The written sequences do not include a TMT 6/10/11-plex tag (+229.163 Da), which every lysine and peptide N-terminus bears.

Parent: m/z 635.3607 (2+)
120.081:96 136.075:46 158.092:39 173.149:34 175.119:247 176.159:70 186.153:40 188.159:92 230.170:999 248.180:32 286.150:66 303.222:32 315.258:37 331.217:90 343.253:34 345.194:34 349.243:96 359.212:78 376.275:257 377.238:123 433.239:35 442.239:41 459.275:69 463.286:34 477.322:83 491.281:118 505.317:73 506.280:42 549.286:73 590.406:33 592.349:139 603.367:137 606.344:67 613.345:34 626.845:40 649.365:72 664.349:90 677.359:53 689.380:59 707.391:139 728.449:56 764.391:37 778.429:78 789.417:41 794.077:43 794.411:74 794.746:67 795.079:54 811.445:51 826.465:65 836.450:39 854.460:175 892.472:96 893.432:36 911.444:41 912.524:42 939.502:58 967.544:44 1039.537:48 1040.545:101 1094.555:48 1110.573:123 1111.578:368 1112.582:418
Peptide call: TQFTFIQR 99%
Mods: only the fixed ones; Chemical formula: C56[13C]4H93N14[15N]O15; Intensity explained: 40%; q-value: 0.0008
Annotated peaks:
175.119 → y1
811.445 → y6
939.502 → y7
331.217 → b1
459.275 → b2
606.344 → b3
707.391 → b4
854.460 → b5
967.544 → b6
158.092 → y1-NH3
286.150 → y2-NH3
794.411 → y6-NH3
689.380 → b4-H2O
836.450 → b5-H2O
303.222 → a1
826.465 → a5
626.845 → p-NH3^2+
120.081 → F immonium
230.170 → tag ion

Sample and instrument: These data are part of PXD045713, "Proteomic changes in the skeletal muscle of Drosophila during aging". The analysed material came from Drosophila melanogaster. The peptides result from digestion with trypsin. Fragmentation was carried out by HCD, with Orbitrap Fusion as the instrument.